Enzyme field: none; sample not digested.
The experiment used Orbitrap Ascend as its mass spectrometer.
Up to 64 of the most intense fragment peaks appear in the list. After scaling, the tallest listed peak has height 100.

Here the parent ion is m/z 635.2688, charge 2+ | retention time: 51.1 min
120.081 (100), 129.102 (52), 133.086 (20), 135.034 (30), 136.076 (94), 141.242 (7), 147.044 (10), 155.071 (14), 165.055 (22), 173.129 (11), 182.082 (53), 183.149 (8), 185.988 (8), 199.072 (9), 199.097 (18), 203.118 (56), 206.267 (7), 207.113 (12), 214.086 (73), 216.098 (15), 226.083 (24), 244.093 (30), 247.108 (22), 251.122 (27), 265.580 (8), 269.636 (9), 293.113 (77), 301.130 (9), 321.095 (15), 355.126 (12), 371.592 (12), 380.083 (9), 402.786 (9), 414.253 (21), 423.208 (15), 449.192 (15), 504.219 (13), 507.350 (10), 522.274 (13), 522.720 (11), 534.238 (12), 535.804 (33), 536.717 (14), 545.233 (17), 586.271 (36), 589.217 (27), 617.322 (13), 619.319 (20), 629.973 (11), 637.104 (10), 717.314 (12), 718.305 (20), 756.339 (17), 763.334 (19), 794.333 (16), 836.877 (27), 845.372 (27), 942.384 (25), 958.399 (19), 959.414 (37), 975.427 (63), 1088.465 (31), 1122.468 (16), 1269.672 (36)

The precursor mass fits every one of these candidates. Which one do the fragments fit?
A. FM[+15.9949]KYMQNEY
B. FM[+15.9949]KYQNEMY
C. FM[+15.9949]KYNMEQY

Which one? A, FM[+15.9949]KYMQNEY.

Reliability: 0.99
Marked peaks: 120.081 = imm F, 136.076 = imm Y, 182.082 = y1, 293.113 = y2-H2O, 423.208 = b3, 522.274 = b4-CH4SO, 586.271 = b4, 717.314 = b5, 845.372 = b6, 942.384 = b7-NH3, 958.399 = y7-NH3, 959.414 = b7, 975.427 = y7, 1088.465 = b8, 1122.468 = y8